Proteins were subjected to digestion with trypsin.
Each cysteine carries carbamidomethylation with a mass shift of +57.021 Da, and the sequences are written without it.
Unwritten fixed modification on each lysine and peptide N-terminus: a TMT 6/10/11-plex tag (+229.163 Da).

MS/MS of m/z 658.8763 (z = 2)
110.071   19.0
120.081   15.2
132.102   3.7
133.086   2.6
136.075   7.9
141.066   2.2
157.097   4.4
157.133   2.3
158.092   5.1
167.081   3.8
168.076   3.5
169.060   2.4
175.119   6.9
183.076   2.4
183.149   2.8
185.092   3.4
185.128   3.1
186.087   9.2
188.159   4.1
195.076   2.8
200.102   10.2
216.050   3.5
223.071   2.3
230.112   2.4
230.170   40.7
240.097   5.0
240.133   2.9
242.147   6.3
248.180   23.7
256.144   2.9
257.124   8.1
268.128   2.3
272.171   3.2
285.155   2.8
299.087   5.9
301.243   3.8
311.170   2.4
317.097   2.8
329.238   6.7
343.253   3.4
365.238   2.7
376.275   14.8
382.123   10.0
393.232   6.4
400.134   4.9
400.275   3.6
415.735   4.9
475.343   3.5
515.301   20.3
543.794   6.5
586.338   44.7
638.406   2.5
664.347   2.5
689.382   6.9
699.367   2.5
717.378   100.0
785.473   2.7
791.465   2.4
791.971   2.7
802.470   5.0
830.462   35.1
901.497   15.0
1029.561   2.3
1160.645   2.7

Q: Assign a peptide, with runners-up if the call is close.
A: VADAMLAQGVI
Estimated confidence: very high, 99%
Could also be: n/a

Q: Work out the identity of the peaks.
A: y1 at 132.102 | b1 at 329.238 | b2 at 400.275 | b3 at 515.301 | b4 at 586.338 | b5 at 717.378 | b6 at 830.462 | b7 at 901.497 | b8 at 1029.561 | b5-H2O at 699.367 | a1 at 301.243 | a5 at 689.382 | a6 at 802.470 | internal-GV at 157.097 | internal-LA-CO at 157.133 | internal-QG-CO at 158.092 | internal-LA at 185.128 | internal-QG at 186.087 | internal-AQ at 200.102 | internal-AQG at 257.124 | internal-QGV at 285.155 | tag ion at 230.170

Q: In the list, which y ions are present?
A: y1.

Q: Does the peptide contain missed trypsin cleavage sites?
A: The peptide contains none.